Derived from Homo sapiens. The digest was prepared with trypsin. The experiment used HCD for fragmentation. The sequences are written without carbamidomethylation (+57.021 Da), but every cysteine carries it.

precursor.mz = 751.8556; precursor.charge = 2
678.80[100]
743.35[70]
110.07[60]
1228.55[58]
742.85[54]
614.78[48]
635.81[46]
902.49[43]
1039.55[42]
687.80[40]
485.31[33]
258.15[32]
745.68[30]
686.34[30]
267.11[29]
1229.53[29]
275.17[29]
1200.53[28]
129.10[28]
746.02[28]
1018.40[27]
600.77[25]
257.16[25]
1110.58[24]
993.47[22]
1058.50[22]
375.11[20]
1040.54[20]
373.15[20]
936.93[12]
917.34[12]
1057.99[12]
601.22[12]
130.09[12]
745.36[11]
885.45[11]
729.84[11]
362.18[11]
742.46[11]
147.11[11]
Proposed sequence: MTCAHCRTPLQK (near certain)
Mass error: +1.0 ppm | Intensity explained: 69% | Bonds covered: 9 of 11 | From protein: Zinc finger MYM-type protein 3 (ZMYM3, Q14202) | Location: 309-320 | Taxon: Homo sapiens
Peaks accounted for:
* 147.11 = y1+
* 275.17 = y2+
* 485.31 = y4+
* 742.46 = y6+
* 902.49 = y7+
* 1039.55 = y8+
* 1110.58 = y9+
* 635.81 = y10++
* 686.34 = y11++
* 601.22 = b5+
* 1018.40 = b8+
* 1228.55 = b10+
* 614.78 = b10++
* 678.80 = b11++
* 129.10 = y1-H2O+
* 130.09 = y1-NH3+
* 257.16 = y2-H2O+
* 258.15 = y2-NH3+
* 375.11 = b3-H2O+
* 742.85 = precursor-H2O++
* 743.35 = precursor-NH3++
* 110.07 = imm H